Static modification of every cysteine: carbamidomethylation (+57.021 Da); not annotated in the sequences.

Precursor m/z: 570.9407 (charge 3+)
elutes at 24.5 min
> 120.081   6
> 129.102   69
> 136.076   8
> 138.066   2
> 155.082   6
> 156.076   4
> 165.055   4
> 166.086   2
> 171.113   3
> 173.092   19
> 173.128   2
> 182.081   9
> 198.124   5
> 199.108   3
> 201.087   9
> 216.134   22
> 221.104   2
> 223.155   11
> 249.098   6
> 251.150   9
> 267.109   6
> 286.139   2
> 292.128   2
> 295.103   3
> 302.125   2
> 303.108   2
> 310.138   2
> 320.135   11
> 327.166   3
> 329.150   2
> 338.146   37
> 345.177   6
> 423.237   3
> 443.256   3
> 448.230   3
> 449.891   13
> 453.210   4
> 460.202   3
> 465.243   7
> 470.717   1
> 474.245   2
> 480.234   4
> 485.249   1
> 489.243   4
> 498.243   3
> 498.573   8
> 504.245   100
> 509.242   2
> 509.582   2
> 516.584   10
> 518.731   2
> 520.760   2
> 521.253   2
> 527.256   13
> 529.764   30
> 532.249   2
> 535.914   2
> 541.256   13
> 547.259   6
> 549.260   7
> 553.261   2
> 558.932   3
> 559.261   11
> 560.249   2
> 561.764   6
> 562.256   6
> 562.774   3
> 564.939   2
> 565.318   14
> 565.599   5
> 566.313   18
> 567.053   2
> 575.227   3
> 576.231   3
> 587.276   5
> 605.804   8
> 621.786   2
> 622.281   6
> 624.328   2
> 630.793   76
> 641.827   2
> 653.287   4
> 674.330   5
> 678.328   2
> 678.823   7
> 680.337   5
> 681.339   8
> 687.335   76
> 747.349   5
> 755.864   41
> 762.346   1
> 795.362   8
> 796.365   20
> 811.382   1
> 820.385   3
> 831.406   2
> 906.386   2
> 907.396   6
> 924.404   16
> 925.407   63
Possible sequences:
  AEHISDECKRRFY	99%
Formula: C73H111N23O23S
Share of listed intensity explained: 49%
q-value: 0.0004
Protein match: Large ribosomal subunit protein uL3 (RPL3, P39023)
Position in protein: 107-119
Organism: Homo sapiens
Order not shown by the fragments: C8-R10
Explained peaks:
- F immonium, 120.081
- Y immonium, 136.076
- a2, 173.092
- y1, 182.081
- b2, 201.087
- b3-H2O, 320.135
- y2, 329.150
- b3, 338.146
- int HISD, 453.210
- y6 2+, 465.243
- y3, 485.249
- y11 3+, 504.245
- y7-H2O 2+, 520.760
- y7-NH3 2+, 521.253
- y7 2+, 529.764
- y12 3+, 547.259
- p-H2O 3+, 564.939
- y8 2+, 587.276
- y9-H2O 2+, 621.786
- y9-NH3 2+, 622.281
- y4-NH3, 624.328
- y9 2+, 630.793
- b6, 653.287
- y10-H2O 2+, 678.328
- y10-NH3 2+, 678.823
- y10 2+, 687.335
- y11-NH3 2+, 747.349
- y11 2+, 755.864
- y12-H2O 2+, 811.382
- y12 2+, 820.385

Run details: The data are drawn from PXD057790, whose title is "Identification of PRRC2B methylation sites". Biological source: Homo sapiens. Anti-HA immunoprecipitation from HEK 293T cells; S-trap digestion with chymotrypsin, reduction and alkylation, Oasis HLB cleanup; nanoAcquity nanoLC on Q Exactive Plus, DDA Top10; Proteome Discoverer search for arginine methylation. Sample details: strain: HEK 293T; extract: chymotrypsin digest. Proteins were proteolysed with chymotrypsin. Fragmentation technique: HCD.